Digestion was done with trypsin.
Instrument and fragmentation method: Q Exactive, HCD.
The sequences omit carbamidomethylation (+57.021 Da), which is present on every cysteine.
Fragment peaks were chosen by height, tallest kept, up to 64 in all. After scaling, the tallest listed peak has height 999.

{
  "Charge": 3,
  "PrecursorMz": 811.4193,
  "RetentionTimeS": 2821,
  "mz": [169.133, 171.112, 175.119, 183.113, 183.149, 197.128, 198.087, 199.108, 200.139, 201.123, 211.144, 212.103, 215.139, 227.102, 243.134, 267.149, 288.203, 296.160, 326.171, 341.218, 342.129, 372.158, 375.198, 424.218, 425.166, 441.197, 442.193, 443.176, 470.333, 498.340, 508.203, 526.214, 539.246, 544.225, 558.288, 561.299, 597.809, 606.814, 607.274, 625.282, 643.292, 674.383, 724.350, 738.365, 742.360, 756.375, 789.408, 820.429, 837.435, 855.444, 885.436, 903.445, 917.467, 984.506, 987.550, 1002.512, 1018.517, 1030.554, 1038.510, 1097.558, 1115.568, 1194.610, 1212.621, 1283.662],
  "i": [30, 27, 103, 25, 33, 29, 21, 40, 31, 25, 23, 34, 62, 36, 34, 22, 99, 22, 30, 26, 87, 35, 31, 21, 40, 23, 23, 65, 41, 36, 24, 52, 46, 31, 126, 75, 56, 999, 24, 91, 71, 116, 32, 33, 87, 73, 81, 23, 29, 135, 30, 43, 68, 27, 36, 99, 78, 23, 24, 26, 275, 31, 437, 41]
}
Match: VPEDTTVLFFAPPTQDLSVAER
Confidence in the match: 99%
Modified residues: none
Molecular formula: C110H170N26O36
Monoisotopic mass: 2431.2271 Da
Matched intensity: 80%
Backbone bonds with an ion: 17 of 21
Protein: ABC-type uncharacterized transport system (Cthe_2708, A3DIX8)
Position in protein: 218-239
Organism: Acetivibrio thermocellus
Neutral mass: 2431.236 Da
Residues whose order the peaks leave open: V1-P2, S18-V19, A20-E21
Labelled peaks: 175.119 is y_1, 375.198 is y_3, 561.299 is y_5, 674.383 is y_6, 789.408 is y_7, 917.467 is y_8, 1018.517 is y_9, 1115.568 is y_10, 558.288 is y_10 2+, 1212.621 is y_11, 606.814 is y_11 2+, 1283.662 is y_12, 197.128 is b_2, 326.171 is b_3, 441.197 is b_4, 643.292 is b_6, 742.360 is b_7, 855.444 is b_8, 1002.512 is b_9, 1097.558 is y_10-H2O, 1194.610 is y_11-H2O, 597.809 is y_11-H2O 2+, 625.282 is b_6-H2O, 724.350 is b_7-H2O, 837.435 is b_8-H2O, 984.506 is b_9-H2O, 169.133 is a_2, 171.112 is internal VA, 183.113 is internal TV-H2O, 199.108 is internal PT, 201.123 is internal TV, 227.102 is internal PE, 296.160 is internal PPT, 342.129 is internal PED, 424.218 is internal PPTQ, 442.193 is internal PTQD, 443.176 is internal PEDT, 539.246 is internal PPTQD, 544.225 is internal PEDTT